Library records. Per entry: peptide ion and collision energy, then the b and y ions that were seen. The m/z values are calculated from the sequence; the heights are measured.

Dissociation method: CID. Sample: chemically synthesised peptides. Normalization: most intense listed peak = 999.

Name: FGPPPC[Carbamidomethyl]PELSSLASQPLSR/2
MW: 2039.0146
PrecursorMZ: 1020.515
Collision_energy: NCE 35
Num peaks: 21
472.288 60 y4
600.346 10 y5
656.286 30 b6
687.378 50 y6
758.416 40 y7
821.417 40 y15^2
869.943 140 y16^2
871.500 30 y8
882.381 20 b8
918.470 999 y17^2
946.980 60 y18^2
958.532 20 y9
995.466 30 b9
1045.564 50 y10
1158.648 30 y11
1282.614 20 b12
1353.651 30 b13
1384.743 120 y13
1568.741 60 b15
1641.827 50 y15
1738.879 50 y16

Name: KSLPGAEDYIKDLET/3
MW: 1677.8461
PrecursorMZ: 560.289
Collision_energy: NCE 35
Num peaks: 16
249.108 10 y2
329.218 40 b3
399.703 10 b8^2
481.235 60 b9^2
537.777 70 b10^2
554.330 529 b6
601.824 20 b11^2
605.314 50 y5
659.338 100 b12^2
683.372 30 b7
715.880 180 b13^2
718.398 40 y6
780.401 999 b14^2
798.399 50 b8
961.463 30 b9
1074.547 10 b10

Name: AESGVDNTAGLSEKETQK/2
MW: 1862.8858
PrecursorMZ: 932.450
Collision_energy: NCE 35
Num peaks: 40
345.140 20 b4
376.219 150 y3
444.209 40 b5
505.262 120 y4
510.272 10 y9^2
559.236 130 b6
596.314 30 y11^2
633.357 270 y5
653.336 250 y12^2
673.279 40 b7
680.323 30 b14^2
710.849 220 y13^2
744.844 60 b15^2
760.384 100 y14^2
762.399 160 y6
774.326 70 b8
788.894 180 y15^2
795.368 10 b16^2
832.410 999 y16^2
845.364 60 b9
849.431 729 y7
859.397 60 b17^2
896.932 70 y17^2
902.385 60 b10
962.515 180 y8
1015.469 80 b11
1019.537 769 y9
1090.574 579 y10
1102.501 40 b12
1191.622 330 y11
1231.544 80 b13
1305.664 739 y12
1359.639 60 b14
1420.691 340 y13
1488.681 200 b15
1519.760 20 y14
1576.781 10 y15
1589.729 120 b16
1663.813 20 y16
1717.787 80 b17

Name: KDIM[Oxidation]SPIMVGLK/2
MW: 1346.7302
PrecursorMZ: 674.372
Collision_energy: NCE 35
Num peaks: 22
244.129 238 b2
260.197 95 y2
317.218 476 y3
357.213 190 b3
416.287 285 y4
504.249 190 b4
544.778 190 b10^2
547.327 285 y5
552.811 48 y10^2
591.281 143 b5
601.320 190 b11^2
610.325 143 y11^2
757.464 761 y7
801.417 95 b7
844.496 999 y8
932.458 285 b8
991.531 380 y9
1031.526 523 b9
1088.548 428 b10
1104.616 523 y10
1201.632 619 b11
1219.642 999 y11

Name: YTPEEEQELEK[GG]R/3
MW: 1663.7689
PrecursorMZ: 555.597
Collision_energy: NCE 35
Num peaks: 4
265.118 90 b2
546.299 20 y3
700.836 999 y10^2
751.360 10 y11^2

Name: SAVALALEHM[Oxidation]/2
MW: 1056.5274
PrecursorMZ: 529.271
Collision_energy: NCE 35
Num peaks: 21
159.076 31 b2
166.053 72 y1
258.145 175 b3
303.112 227 y2
329.182 237 b4
365.184 21 y6^2
400.702 31 y7^2
432.155 422 y3
442.266 463 b5
446.748 51 b9^2
450.236 299 y8^2
485.755 185 y9^2
513.303 494 b6
545.239 649 y4
616.276 999 y5
626.387 340 b7
729.360 484 y6
755.430 206 b8
800.397 494 y7
892.489 412 b9
899.466 144 y8

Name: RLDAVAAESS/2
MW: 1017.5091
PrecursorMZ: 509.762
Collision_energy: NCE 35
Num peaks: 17
193.082 130 y2
270.192 10 b2
313.685 10 b6^2
322.124 80 y3
349.203 50 b7^2
385.219 40 b3
393.162 80 y4
413.725 280 b8^2
456.257 180 b4
457.241 999 b9^2
464.199 170 y5
555.325 240 b5
563.267 30 y6
626.362 160 b6
697.399 240 b7
826.442 519 b8
913.474 60 b9

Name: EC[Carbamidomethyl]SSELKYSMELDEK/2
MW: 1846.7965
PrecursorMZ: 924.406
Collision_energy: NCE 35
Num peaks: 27
276.155 185 y2
391.182 148 y3
464.145 37 b4
504.266 259 y4
593.187 74 b5
633.309 185 y5
706.271 148 b6
729.318 37 b12^2
736.353 74 y12^2
764.349 185 y6
779.869 296 y13^2
786.831 37 b13^2
834.366 111 b7
851.382 777 y7
997.430 333 b8
1014.445 999 y8
1084.462 37 b9
1142.540 666 y9
1215.502 74 b10
1255.624 481 y10
1344.545 148 b11
1384.667 74 y11
1457.629 111 b12
1471.698 74 y12
1558.730 111 y13
1572.656 592 b13
1701.698 111 b14

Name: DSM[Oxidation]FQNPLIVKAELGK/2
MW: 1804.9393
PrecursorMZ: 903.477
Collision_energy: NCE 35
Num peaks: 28
317.218 100 y3
350.102 133 b3
446.261 67 y4
497.170 67 b4
517.298 300 y5
625.229 100 b5
645.393 366 y6
655.396 33 y12^2
728.930 100 y13^2
739.272 166 b6
744.461 533 y7
745.371 200 b13^2
802.447 166 y14^2
836.324 67 b7
845.963 833 y15^2
857.545 233 y8
949.408 100 b8
970.630 67 y9
1062.492 233 b9
1067.682 999 y10
1161.561 166 b10
1181.725 533 y11
1309.784 133 y12
1360.693 67 b12
1456.852 100 y13
1489.736 166 b13
1602.820 100 b14
1603.888 67 y14

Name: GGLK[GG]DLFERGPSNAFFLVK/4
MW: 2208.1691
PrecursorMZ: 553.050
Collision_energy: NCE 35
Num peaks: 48
228.134 30 b3
246.181 30 y2
253.670 40 y4^2
327.205 190 y5^2
349.695 160 b6^2
359.265 100 y3
362.723 60 y6^2
419.745 80 y7^2
423.229 110 b7^2
455.582 20 y12^3
457.905 30 b12^3
463.261 20 y8^2
470.272 50 b4
487.751 30 b8^2
495.920 150 b13^3
504.605 440 y13^3
506.334 519 y4
511.787 20 y9^2
519.599 799 b14^3
540.298 40 y10^2
542.300 60 y14^3
565.801 30 b9^2
568.622 40 b15^3
580.642 40 y15^3
585.299 100 b5
594.312 30 b10^2
617.644 20 b16^3
618.348 90 y11^2
642.838 30 b11^2
653.402 589 y5
655.339 150 b17^3
661.355 120 y16^3
682.870 390 y12^2
686.354 210 b12^2
688.362 60 b18^3
698.383 170 b6
718.057 10 y18^3
724.439 130 y6
743.376 999 b13^2
756.404 500 y13^2
778.894 529 b14^2
838.482 20 y7
845.452 40 b7
852.429 40 b15^2
870.459 20 y15^2
925.963 50 b16^2
974.494 10 b8
982.505 40 b17^2

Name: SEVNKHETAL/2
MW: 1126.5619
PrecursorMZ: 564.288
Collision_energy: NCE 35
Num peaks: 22
203.139 40 y2
217.082 370 b2
304.187 40 y3
316.150 80 b3
348.177 10 b6^2
349.695 10 y6^2
406.717 70 y7^2
412.698 100 b7^2
430.193 50 b4
433.229 40 y4
456.251 609 y8^2
463.222 559 b8^2
498.741 999 b9^2
520.772 40 y9^2
570.288 80 y5
695.347 30 b6
698.383 120 y6
812.426 290 y7
824.390 220 b7
911.495 190 y8
925.437 90 b8
996.474 20 b9

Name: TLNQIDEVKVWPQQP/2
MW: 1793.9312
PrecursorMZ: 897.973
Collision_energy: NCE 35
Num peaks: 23
372.188 20 y3
457.241 20 b4
469.241 559 y4
570.325 30 b5
655.320 260 y5
685.352 30 b6
733.886 20 y12^2
754.388 20 y6
776.412 20 b13^2
790.907 50 y13^2
814.394 20 b7
840.441 509 b14^2
882.483 230 y7
913.463 110 b8
981.552 50 y8
1041.557 30 b9
1110.594 50 y9
1140.626 270 b10
1225.621 110 y10
1326.705 999 b11
1338.705 30 y11
1423.758 10 b12
1551.817 60 b13

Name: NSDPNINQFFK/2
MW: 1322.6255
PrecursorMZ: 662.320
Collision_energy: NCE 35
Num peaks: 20
202.082 130 b2
294.181 50 y2
317.109 130 b3
414.162 50 b4
441.250 90 y3
504.269 579 y8^2
528.205 20 b5
561.783 360 y9^2
569.308 60 y4
605.299 100 y10^2
641.289 200 b6
683.351 340 y5
755.332 30 b7
796.435 50 y6
883.390 40 b8
910.478 50 y7
1007.531 999 y8
1030.459 40 b9
1122.558 240 y9
1177.527 60 b10

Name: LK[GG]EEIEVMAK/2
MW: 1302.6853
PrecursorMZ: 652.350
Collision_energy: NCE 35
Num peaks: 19
218.150 40 y2
349.190 120 y3
356.229 140 b2
448.259 130 y4
478.258 40 b7^2
485.272 110 b3
577.301 140 y5
579.297 20 b9^2
595.808 430 y9^2
614.314 50 b4
690.385 120 y6
727.398 60 b5
819.428 210 y7
856.441 80 b6
948.471 999 y8
955.509 100 b7
1086.550 70 b8
1157.587 70 b9
1190.609 10 y9